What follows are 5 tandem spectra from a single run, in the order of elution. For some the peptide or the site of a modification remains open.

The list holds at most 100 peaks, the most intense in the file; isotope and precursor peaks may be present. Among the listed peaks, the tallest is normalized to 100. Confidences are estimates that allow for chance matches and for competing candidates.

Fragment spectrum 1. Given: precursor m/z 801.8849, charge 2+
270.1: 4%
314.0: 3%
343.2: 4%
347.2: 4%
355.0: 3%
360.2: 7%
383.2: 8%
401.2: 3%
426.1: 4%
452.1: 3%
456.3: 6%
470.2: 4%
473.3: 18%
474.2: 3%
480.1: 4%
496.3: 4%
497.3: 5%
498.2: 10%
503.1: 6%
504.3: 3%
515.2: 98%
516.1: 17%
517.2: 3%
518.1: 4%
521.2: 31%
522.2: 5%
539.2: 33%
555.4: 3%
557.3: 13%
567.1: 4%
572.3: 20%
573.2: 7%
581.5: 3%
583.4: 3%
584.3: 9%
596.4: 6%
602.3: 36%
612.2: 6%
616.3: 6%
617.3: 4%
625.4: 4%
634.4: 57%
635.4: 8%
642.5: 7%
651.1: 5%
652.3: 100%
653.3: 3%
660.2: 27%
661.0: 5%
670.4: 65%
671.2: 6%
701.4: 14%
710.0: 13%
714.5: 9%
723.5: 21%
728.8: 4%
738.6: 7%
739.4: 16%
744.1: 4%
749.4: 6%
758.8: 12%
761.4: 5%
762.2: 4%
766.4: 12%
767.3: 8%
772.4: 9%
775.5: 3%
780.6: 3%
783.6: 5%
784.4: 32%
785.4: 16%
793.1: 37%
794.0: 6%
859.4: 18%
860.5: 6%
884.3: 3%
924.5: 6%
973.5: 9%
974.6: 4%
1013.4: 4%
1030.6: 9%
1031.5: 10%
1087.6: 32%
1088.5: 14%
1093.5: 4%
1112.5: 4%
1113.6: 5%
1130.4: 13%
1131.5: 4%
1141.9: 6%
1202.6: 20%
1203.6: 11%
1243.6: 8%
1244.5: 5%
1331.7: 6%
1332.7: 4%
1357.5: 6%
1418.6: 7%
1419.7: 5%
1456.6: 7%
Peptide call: SPSEN[Deamidated]GGNSAEVLNVK
Probability: 99%
Could also be: none found
Formula: C65H107N19O28
Calculated monoisotopic mass: 1601.7533 Da
Organism: Mus musculus
Interpreted peaks: 793.1 parent-H2O^2, 602.3 y12^2 or a7, 1087.6 y11, 1202.6 y12, 572.3 y5, 859.4 y8, 473.3 y4, 1088.5 y11 isotope, 701.4 y6, 710.0 y14^2, 1130.4 b12, 758.8 y15^2, 1203.6 y12 isotope, 1031.5 b11, 498.2 b5-H2O, 973.5 y9, 772.4 y7, 1030.6 y10, 1243.6 b13, 383.2 b4-H2O, 1418.6 y14, 360.2 y3, 1456.6 b15, 1331.7 y13, 456.3 y4-NH3, 612.2 b7-H2O, 1357.5 b14, 860.5 y8 isotope, 1419.7 y14 isotope, 1244.5 b13 isotope, 974.6 y9 isotope, 1112.5 b12-H2O, 343.2 y3-NH3, 1131.5 b12 isotope, 1332.7 y13 isotope, 474.2 y4 isotope, 401.2 b4, 884.3 b10-H2O

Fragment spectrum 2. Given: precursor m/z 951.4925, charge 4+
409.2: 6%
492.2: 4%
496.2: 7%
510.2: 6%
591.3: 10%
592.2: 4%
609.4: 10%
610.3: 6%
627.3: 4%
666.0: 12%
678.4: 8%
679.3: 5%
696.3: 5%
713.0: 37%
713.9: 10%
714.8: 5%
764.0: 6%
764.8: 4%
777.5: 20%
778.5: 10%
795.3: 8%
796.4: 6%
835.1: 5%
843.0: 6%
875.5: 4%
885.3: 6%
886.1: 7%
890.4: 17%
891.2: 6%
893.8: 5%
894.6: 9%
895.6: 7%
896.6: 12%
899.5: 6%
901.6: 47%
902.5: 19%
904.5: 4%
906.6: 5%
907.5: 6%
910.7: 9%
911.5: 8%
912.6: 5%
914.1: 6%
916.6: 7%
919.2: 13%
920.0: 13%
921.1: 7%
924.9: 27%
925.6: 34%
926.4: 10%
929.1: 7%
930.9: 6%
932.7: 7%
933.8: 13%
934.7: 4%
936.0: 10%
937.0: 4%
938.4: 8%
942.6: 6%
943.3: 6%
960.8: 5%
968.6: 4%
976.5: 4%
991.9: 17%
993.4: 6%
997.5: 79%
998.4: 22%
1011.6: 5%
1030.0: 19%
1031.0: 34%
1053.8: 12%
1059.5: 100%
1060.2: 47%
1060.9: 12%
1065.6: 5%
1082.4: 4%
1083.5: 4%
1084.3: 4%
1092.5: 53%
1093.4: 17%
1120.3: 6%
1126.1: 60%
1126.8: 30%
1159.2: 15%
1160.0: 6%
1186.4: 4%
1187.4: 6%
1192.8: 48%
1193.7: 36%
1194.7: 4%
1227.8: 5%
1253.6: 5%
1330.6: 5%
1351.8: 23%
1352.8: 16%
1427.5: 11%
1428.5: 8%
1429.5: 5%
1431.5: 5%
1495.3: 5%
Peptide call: LLTVTVSVESAPVVENDIHNGTPVPQENIKEEESK picked at isotope +1
Probability: 98%
Could also be: none found
Formula: C164H269N43O60
Calculated monoisotopic mass: 3800.9320 Da
Organism: Mus musculus
Interpreted peaks: 1059.5 b20^2 or y29^3, 997.5 y27^3, 1126.1 y31^3, 1092.5 y30^3, 1192.8 y33^3, 901.6 y24^3, 1351.8 y24^2, 1159.2 y32^3, 666.0 y11^2, 609.4 b6-H2O, 942.6 b9, 1495.3 y27^2, 1011.6 b10-H2O, 1330.6 y11, 1253.6 y22^2, 492.2 y4, 976.5 y8, 627.3 b6, 968.6 y17^2

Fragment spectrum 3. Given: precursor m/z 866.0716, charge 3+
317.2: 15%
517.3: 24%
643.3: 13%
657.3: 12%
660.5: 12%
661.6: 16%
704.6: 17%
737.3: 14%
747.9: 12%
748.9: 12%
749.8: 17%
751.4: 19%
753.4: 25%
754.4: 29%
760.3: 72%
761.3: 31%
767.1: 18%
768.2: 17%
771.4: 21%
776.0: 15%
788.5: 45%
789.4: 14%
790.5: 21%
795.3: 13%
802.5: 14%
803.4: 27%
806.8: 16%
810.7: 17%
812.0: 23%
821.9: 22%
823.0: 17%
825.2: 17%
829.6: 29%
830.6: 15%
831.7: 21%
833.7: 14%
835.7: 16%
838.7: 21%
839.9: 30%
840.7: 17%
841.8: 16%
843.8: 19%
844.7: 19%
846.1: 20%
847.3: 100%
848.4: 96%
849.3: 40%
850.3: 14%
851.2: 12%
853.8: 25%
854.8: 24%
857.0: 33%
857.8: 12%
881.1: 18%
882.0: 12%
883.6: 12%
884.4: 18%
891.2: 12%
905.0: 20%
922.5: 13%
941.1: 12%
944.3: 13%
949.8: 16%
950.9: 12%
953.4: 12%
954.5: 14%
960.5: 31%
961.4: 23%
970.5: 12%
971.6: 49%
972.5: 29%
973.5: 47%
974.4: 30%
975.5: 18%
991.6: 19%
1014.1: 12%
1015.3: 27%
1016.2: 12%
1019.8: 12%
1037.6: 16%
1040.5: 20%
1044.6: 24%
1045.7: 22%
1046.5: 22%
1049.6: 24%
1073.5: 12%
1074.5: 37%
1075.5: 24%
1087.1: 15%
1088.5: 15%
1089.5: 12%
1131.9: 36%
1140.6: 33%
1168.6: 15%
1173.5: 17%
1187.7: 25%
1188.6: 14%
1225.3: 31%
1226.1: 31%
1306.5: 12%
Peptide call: AHEPTYFTVDC[Carbamidomethyl]TEAGQGDVSIGIK picked at isotope +1
Probability: 25%
Could also be: AHEPTYFTVDC[Carbamidomethyl]TEAGQ[Deamidated]GDVSIGIK 25%
The 1 Da shift has two readings: isotope or deamidation.
Interpreted peaks (first sequence): 973.5 y10, 788.5 y8, 1074.5 b20-H2O^2, 1225.3 b23^2, 974.4 y10 isotope, 1044.6 y11, 517.3 y5, 812.0 b14^2, 825.2 y16^2, 1173.5 y12, 1168.6 b22^2, 317.2 y3, 789.4 y8 isotope

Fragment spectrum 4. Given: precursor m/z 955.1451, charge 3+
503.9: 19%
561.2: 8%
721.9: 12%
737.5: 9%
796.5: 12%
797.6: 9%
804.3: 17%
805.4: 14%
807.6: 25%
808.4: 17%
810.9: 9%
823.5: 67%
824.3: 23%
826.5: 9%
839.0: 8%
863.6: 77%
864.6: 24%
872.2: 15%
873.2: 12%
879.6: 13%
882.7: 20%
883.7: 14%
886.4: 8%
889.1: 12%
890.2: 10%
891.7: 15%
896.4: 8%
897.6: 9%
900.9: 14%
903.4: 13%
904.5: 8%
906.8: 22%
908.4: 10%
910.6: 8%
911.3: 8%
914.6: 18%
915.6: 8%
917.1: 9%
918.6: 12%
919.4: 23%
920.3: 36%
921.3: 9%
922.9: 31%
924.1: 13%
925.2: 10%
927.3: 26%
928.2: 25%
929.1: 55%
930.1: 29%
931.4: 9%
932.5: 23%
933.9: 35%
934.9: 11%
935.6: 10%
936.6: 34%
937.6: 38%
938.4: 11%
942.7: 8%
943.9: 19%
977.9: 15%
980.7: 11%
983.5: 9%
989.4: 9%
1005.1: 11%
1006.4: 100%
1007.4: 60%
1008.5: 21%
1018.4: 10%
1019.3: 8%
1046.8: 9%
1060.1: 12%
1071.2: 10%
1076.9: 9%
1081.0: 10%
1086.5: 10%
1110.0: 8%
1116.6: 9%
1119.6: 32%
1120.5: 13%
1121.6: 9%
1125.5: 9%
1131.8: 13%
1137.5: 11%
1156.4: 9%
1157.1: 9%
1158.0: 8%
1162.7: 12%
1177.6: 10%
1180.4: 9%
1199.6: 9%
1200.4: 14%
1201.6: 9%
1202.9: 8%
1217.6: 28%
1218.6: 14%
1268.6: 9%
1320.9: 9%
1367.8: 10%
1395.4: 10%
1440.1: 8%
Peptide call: APGSPVSSLSADQASSSTLLPLNSGEFSR picked at isotope +1
Probability: 80%
Could also be: none found
Interpreted peaks: 1006.4 y9, 863.6 b19-H2O^2, 1007.4 y9 isotope, 929.1 b20^2, 920.3 b20-H2O^2, 936.6 b11-H2O, 1119.6 y10, 1120.5 y10 isotope, 796.5 b9 or y7, 721.9 b16^2, 1177.6 y23^2, 1268.6 b14, 897.6 y17^2

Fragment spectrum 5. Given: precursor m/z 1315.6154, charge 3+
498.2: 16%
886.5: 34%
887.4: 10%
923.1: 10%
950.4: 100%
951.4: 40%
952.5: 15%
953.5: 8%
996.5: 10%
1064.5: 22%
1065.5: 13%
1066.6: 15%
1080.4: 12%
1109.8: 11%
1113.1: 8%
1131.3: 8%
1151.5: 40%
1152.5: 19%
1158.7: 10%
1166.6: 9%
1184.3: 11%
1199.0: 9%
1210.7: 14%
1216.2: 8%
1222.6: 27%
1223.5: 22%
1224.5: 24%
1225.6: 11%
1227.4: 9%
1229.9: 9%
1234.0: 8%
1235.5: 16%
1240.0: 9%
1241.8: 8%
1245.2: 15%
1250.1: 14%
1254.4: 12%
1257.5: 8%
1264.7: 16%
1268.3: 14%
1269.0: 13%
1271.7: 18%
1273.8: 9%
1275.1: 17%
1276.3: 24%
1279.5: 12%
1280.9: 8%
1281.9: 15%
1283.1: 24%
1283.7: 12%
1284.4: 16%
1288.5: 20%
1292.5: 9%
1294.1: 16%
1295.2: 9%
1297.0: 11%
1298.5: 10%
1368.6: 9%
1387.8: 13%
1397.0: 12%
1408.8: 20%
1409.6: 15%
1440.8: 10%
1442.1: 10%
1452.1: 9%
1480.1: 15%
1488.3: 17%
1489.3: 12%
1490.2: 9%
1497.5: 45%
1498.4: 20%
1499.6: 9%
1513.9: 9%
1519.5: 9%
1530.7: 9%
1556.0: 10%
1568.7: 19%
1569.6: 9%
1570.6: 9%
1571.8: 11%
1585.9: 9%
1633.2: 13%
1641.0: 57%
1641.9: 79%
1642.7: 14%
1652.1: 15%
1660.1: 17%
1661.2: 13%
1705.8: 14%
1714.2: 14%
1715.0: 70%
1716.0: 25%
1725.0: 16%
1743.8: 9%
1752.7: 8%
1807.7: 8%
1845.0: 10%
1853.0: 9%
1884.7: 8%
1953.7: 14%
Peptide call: EISSVFPDQFIHLGGDEVEFQC[Carbamidomethyl]WASNPNIQGFM[Oxidation]K picked at isotope +2
Probability: 45%
Could also be: EISSVFPDQ[Deamidated]FIHLGGDEVEFQC[Carbamidomethyl]WASNPNIQGFM[Oxidation]K picked at isotope +1 15%; EISSVFPDQFIHLGGDEVEFQ[Deamidated]C[Carbamidomethyl]WASNPNIQGFM[Oxidation]K picked at isotope +1 10%; EISSVFPDQFIHLGGDEVEFQC[Carbamidomethyl]WASNP[Oxidation]NIQGFMK picked at isotope +2 5%
Interpreted peaks (first sequence): 950.4 y8, 1641.0 y28^2, 1497.5 b26^2, 951.4 y8 isotope, 1151.5 y10, 1222.6 y11, 1064.5 y9, 1223.5 y11 isotope, 1568.7 y13, 1152.5 y10 isotope, 1488.3 b26-H2O^2, 498.2 y4, 1268.3 b22^2, 1065.5 y9 isotope, 1397.0 b24^2 or y24^2, 1158.7 y19^2, 1569.6 y13 isotope

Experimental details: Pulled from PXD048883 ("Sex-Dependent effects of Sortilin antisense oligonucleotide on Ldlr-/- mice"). Species of origin: Mus musculus. Sample details: material: aortic arch; genotype: Ldlr knockout; medium: high-fat diet; time: 15 weeks of treatment; treatment: control antisense oligonucleotide (ASO-CT). Proteins were proteolysed with trypsin. The peptide ions were fragmented by CID; the mass spectrometer was Orbitrap Fusion Lumos. Expect fragment mass errors of up to 0.5 m/z.